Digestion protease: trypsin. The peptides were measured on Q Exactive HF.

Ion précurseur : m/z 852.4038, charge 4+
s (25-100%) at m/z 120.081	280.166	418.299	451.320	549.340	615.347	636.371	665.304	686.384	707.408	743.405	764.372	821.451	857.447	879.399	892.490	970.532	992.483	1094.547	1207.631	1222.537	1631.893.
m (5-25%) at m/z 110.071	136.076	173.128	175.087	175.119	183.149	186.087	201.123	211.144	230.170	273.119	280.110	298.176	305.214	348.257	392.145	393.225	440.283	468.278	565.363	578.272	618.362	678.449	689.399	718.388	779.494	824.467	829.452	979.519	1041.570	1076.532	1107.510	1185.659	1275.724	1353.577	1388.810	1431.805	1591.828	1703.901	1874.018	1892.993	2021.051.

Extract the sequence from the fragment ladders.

Since the precursor at m/z 852.4038 has charge 4+, its neutral mass is 3405.586 Da.

Reading from the C-terminal end, the y series starts at water plus a proton (19.018):
y1 175.119: +156.101 = R
y? 578.272: +403.153 = a gap of unknown composition
y? 665.304: +87.032 = S
y? 764.372: +99.068 = V
y? 879.399: +115.027 = D
y? 992.483: +113.084 = L/I
y? 1107.510: +115.027 = D
y? 1222.537: +115.027 = a mass that would fit D
y? 1353.577: +131.040 = M
From the end of the y ladder to the whole peptide (MH+): 2053.02 = a gap of unknown composition

Here is the b series, read from the N-terminus and starting from a proton (1.007):
b1 418.299: +417.292 = L/I with the terminal +304.21
b2 549.340: +131.041 = M
b3 636.371: +87.031 = S
b4 707.408: +71.037 = A
b5 821.451: +114.043 = N
b6 892.490: +71.039 = A
b7 979.519: +87.029 = S
b8 1094.547: +115.028 = D
b9 1207.631: +113.084 = L/I

Given the precursor mass, the b ion at 1207.631 and the y ion at 1353.577 break bonds that are 846.39 apart: a gap of unknown composition

So far the sequence reads [TMTpro]-LMSANASDL<846.39>M<115.027>DLDVS<403.153>R, with masses in place of the unread parts. I and L are not distinguished.

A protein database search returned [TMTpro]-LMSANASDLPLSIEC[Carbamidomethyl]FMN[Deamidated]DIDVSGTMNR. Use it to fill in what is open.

- PLSIEC[Carbamidomethyl]F: calculated 846.395, observed 846.39
- N[Deamidated]: calculated 115.027, observed 115.027
- GTMN: calculated 403.153, observed 403.153
The whole peptide comes to 3405.589 Da, against 3405.586 measured.

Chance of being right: 99%
Interpreted peaks:
120.081	immonium F
173.128	int. LS-CO
175.119	y1
183.149	int. LP-CO
186.087	int. AN
201.123	int. LS
211.144	int. LP
273.119	int. SAN
280.166	int. PLS-H2O
298.176	int. PLS
305.214	tag ion
418.299	b1
549.340	b2
578.272	y5
618.362	b3-H2O
636.371	b3
665.304	y6
689.399	b4-H2O
707.408	b4
764.372	y7
821.451	b5
879.399	y8
892.490	b6
979.519	b7
992.483	y9
1076.532	b8-H2O
1094.547	b8
1107.510	y10
1207.631	b9
1222.537	y11
1353.577	y12